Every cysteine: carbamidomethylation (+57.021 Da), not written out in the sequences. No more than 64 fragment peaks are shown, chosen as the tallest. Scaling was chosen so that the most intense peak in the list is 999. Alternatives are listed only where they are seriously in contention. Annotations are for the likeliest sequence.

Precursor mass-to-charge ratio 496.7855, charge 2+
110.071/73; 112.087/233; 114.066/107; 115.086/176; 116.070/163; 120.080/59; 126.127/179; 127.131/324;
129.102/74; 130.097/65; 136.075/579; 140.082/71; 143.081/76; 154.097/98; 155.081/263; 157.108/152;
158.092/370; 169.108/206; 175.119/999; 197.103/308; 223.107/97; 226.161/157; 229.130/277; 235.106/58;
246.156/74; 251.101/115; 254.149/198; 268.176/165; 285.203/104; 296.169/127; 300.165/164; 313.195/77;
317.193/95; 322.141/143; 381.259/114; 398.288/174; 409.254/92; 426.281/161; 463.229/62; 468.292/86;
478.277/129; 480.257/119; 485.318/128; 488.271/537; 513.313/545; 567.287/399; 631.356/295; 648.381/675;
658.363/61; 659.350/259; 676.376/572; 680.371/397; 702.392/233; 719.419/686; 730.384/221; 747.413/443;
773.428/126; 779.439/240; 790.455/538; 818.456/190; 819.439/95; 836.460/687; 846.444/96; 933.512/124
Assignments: y(1)+ +R 175.119, y(2)+ +A 246.156, y(3)+ +A 317.193, y(4)+ +Y 480.257, y(5)+ +S 567.287, y(6)+ +I 680.371, y(7)+ +V 779.439, y(8)+ +G 836.460, b(3)+ +RGV 313.195, b(4)+ +I 426.281, b(5)+ +S 513.313, b(6)+ +Y 676.376, b(7)+ +A 747.413, b(8)+ +A 818.456, y(1)-H2O+ 157.108, y(1)-NH3+ 158.092, y(2)-NH3+ 229.130, y(3)-NH3+ 300.165, y(4)-NH3+ 463.229, y(8)-NH3+ 819.439, b(2)-NH3+ 197.103, b(3)-NH3+ 296.169, b(4)-NH3+ 409.254, b(6)-H2O+ 658.363, b(6)-NH3+ 659.350, b(7)-NH3+ 730.384, a(3)+ 285.203, a(4)+ 398.288, a(5)+ 485.318, a(6)+ 648.381, a(7)+ 719.419, a(8)+ 790.455, precursor-NH3++ 488.271, internal AA-CO 115.086, internal AA 143.081, internal SY-CO 223.107, internal YA 235.106, internal SY 251.101, internal SYA 322.141, Imm-R-NH3 112.087, Imm-Y 136.075
Leading candidate: RGVISYAAR, probability 99%
Mods: none
Elemental formula: C43H73N15O12
Calculated monoisotopic mass: 991.5563 Da
Backbone bonds with an ion: 8 of 8
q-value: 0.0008
Neutral mass: 991.556 Da

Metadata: Organism(s): Actinosynnema pretiosum. Recorded for this sample: strain: ATCC 31280; material: mycelium cell lysate; genotype: wild type; extract: photoaffinity probe pull-down, streptavidin enrichment; tmt mix: dead-YNE control probe (126) and QG-YNE AP-3 probe (127). Enzyme: trypsin. Run on Orbitrap Fusion Lumos, fragmented with HCD.